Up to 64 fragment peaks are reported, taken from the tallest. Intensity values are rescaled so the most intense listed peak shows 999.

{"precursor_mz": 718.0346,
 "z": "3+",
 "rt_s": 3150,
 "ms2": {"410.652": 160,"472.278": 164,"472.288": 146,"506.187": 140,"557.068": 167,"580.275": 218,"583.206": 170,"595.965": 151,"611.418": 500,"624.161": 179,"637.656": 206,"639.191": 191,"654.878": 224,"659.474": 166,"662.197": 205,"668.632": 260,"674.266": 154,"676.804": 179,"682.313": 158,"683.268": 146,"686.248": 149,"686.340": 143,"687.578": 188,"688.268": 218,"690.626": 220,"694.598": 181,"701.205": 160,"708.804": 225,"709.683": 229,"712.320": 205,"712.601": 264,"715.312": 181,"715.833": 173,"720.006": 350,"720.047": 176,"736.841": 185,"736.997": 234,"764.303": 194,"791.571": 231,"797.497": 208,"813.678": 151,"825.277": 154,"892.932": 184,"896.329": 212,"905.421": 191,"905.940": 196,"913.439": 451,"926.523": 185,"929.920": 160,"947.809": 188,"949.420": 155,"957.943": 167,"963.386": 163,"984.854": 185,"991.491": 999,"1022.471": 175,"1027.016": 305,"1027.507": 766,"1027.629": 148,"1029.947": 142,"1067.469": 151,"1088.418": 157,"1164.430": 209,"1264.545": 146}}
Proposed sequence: VAGVDQDC[Carbamidomethyl]HFNLGQPLILR - tentative, 55%
Observed mass: 2151.082 Da
Ion assignments: 991.49: y17^2+; 611.42: y5; 913.44: y15^2+; 1027.02: y18^2+

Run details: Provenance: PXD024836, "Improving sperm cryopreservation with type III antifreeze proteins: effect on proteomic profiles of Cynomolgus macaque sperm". Sample details: organism: Macaca fascicularis; material: sperm. The digestion used trypsin. Data were collected on timsTOF Pro.